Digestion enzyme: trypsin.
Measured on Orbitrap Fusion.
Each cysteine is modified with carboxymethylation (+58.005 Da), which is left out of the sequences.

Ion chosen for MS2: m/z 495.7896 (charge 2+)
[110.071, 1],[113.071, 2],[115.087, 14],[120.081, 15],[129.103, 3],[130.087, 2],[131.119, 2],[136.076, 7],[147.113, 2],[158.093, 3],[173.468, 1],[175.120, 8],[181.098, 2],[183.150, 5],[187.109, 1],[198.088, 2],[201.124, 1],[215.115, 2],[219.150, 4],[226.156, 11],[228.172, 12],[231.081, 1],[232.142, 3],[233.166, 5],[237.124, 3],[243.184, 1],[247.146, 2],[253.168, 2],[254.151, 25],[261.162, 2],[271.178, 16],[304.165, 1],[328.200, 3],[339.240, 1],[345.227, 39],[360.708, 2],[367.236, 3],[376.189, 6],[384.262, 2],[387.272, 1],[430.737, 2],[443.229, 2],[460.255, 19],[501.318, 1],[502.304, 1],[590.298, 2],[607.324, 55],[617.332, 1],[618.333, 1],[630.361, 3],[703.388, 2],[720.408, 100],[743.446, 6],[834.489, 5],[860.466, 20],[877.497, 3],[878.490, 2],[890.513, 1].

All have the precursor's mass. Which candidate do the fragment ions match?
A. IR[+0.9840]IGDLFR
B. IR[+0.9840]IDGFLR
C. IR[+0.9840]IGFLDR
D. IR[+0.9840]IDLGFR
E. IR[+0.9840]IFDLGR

Select E (IR[+0.9840]IFDLGR). The b and y ions that match come to 8 for A, 9 for B, 8 for C, 8 for D and 11 for E.

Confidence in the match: 0.90
Annotated peaks:
- y1, 175.12
- y2, 232.14
- y3, 345.23
- y4, 460.26
- y5, 607.32
- y5²⁺, 304.17
- y6, 720.41
- y6²⁺, 360.71
- y7, 877.50
- b2, 271.18
- b3, 384.26
- y1-NH3, 158.09
- y2-NH3, 215.12
- y3-NH3, 328.20
- y4-NH3, 443.23
- y5-NH3, 590.30
- y6-NH3, 703.39
- y7-NH3, 860.47
- y7-NH3²⁺, 430.74
- b2-H2O, 253.17
- b2-NH3, 254.15
- b3-NH3, 367.24
- a2, 243.18
- internal IF-CO, 233.17
- internal IF, 261.16
- internal IFD, 376.19
- imm F, 120.08